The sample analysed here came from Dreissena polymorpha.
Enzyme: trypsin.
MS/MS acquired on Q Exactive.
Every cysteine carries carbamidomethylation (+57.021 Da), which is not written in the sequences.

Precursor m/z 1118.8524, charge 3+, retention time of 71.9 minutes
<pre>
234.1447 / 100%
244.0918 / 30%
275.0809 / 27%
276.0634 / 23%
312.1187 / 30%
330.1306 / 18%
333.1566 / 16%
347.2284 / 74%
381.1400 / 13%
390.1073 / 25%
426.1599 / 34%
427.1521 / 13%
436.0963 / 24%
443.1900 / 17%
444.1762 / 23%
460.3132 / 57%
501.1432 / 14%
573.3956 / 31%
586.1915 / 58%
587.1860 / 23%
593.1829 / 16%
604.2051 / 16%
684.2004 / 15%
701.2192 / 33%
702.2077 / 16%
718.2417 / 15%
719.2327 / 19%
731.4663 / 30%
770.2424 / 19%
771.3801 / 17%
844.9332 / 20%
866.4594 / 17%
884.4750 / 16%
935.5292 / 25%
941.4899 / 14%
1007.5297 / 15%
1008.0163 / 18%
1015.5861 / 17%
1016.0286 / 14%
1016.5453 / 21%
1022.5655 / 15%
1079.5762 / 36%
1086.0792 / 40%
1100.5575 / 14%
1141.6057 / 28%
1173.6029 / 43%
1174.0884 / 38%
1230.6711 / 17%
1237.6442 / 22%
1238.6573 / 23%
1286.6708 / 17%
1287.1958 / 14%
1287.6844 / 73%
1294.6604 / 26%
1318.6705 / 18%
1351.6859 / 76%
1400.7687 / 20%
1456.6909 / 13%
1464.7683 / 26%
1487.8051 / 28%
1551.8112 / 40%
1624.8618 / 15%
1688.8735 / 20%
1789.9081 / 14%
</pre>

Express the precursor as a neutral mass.
In daltons, 3353.535, from (m/z − 1.00728) × 3.

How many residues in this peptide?
Number of residues: 32.

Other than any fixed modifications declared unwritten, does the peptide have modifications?
Yes. The peptide carries the following: oxidation on M25.

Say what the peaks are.
y2 +SK 234.1447; y3 +I 347.2284; y4 +L 460.3132; y5 +L 573.3956; y7 +GT 731.4663; y9 +GM[Oxidation] 935.5292; y10 +S 1022.5655; y11 +G 1079.5762; y13 +GT 1237.6442; y14 +G 1294.6604; y15 +G 1351.6859; y16 +L 1464.7683; y17 +S 1551.8112; y18 +H 1688.8735; y18(2+) 844.9332; y19 +T 1789.9081; y21(2+) +QL 1016.0286; y25(2+) 1238.6573; y26(2+) +C 1318.6705; b3 +EAE 330.1306; b4 +N 444.1762; b5 +C 604.2051; b6 +D 719.2327; y14-CH4SO 1230.6711; y15-CH4SO 1287.6844; y16-CH4SO 1400.7687; y17-CH4SO 1487.8051; y18-CH4SO 1624.8618; y21-NH3(2+) 1007.5297; y24-NH3(2+) 1173.6029; y26-CH4SO(2+) 1286.6708; b3-H2O 312.1187; b4-H2O 426.1599; b4-NH3 427.1521; b5-H2O 586.1915; b5-NH3 587.1860; b6-H2O 701.2192; b6-NH3 702.2077; internal-EN 244.0918; internal-NC 275.0809; internal-CD 276.0634; internal-QGF 333.1566; internal-NCD 390.1073; internal-CDC 436.0963

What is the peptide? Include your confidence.
#1 EAENCDCLQGFQLTHSLGGGTGSGM[Oxidation]GTLLISK, 0.99

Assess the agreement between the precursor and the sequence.
+0.8 ppm, based on a calculated m/z of 1118.8515.

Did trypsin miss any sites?
Zero.

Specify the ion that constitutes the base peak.
The ion y2 accounts for m/z 234.1447: the last 2 residues (SK), charge 1+.

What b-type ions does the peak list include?
b3, b4, b5 and b6.